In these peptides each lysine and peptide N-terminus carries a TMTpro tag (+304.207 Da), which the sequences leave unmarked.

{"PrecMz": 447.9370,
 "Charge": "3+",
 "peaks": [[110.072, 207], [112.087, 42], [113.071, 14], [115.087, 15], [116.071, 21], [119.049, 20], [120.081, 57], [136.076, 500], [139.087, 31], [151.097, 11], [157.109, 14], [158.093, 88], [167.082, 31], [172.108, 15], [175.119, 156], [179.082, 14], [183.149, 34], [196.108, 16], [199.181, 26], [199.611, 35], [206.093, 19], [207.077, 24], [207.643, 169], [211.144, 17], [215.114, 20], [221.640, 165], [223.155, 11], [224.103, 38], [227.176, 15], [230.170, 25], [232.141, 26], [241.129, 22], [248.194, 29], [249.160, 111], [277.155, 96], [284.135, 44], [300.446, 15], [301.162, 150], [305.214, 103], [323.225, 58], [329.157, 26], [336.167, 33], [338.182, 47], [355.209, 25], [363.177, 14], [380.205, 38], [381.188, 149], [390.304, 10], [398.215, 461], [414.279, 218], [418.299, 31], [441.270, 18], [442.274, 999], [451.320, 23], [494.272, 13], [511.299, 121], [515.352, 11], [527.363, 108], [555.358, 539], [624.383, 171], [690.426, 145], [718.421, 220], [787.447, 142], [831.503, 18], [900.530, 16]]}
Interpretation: HIYLLPS(-h2o)GR (0.90)
Mods: dehydration on S7; Formula: C57[13C]7H101N15[15N]2O14; Calculated monoisotopic mass: 1340.7889 Da; Precursor mass error: +0.2 ppm; Matched intensity: 87%; Bonds covered: 8 of 8; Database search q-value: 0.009; From protein: Aspartate aminotransferase, cytoplasmic (GOT1, P17174); Observed mass: 1340.789 Da
Fragment ions: 110.07 = immonium H, 112.09 = immonium R-NH3, 136.08 = immonium Y, 139.09 = PS(-h2o)-CO internal, 157.11 = y1-H2O+, 158.09 = y1-NH3+, 167.08 = PS(-h2o) internal, 175.12 = y1+, 183.15 = LP-CO internal, 199.18 = LL-CO internal, 199.61 = y4++, 206.09 = PS(-h2o)G-H2O internal, 211.14 = LP internal, 215.11 = y2-NH3+, 221.64 = b1++, 224.10 = PS(-h2o)G internal, 227.18 = LL internal, 232.14 = y2+, 249.16 = IY-CO internal, 277.16 = IY internal, 284.14 = y3-NH3+, 301.16 = y3+, 305.21 = intact tag, 380.21 = y4-H2O+, 381.19 = y4-NH3+, 398.22 = y4+, 414.28 = a1+, 442.27 = b1+, 494.27 = y5-NH3+, 511.30 = y5+, 527.36 = a2+, 555.36 = b2+, 624.38 = y6+, 690.43 = a3+, 718.42 = b3+, 787.45 = y7+, 831.50 = b4+, 900.53 = y8+

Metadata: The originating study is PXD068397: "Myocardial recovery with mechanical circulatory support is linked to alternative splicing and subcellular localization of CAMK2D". Source species: Homo sapiens. Peptides were produced with trypsin as the protease. The mass spectrometer used for acquisition was Q Exactive HF-X. Charge deconvolution was applied to those fragments whose charge was readable.